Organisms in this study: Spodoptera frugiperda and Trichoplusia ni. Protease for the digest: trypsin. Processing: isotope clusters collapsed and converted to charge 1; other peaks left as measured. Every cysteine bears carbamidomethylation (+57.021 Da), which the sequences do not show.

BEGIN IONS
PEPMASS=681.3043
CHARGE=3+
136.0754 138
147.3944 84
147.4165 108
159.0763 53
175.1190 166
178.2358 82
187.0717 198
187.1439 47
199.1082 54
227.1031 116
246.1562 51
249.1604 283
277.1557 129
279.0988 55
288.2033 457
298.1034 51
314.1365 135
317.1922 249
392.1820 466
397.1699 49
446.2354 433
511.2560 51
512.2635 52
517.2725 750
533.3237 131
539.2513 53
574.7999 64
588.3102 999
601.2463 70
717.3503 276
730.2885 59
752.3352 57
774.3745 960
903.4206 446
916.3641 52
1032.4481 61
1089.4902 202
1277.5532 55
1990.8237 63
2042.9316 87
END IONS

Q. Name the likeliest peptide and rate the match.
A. IYDFPESTGEEGEAAEAAR
Confidence: confident, 99%

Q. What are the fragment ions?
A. [(136.0754, "immonium Y"), (159.0763, "int(TG)"), (175.1190, "y1+"), (187.0717, "int(GE)"), (199.1082, "int(PE-CO)"), (227.1031, "int(PE)"), (246.1562, "y2+"), (249.1604, "a2+"), (277.1557, "b2+"), (279.0988, "int(YD)"), (314.1365, "int(PES)"), (317.1922, "y3+"), (392.1820, "b3+"), (446.2354, "y4+"), (511.2560, "a4+"), (517.2725, "y5+"), (539.2513, "b4+"), (588.3102, "y6+"), (601.2463, "int(PESTGE)"), (717.3503, "y7+"), (752.3352, "y15++"), (774.3745, "y8+"), (903.4206, "y9+"), (1032.4481, "y10+"), (1089.4902, "y11+"), (1277.5532, "y13+")]

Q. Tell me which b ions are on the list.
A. b2, b3 and b4.

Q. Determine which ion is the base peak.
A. The peak at m/z 588.3102 is assigned to y6+, which represents the last 6 residues (AAEAAR), charge 1+.

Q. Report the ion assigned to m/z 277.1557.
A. The identity of the m/z 277.1557 peak is b2+: the first 2 residues (IY), charge 1+.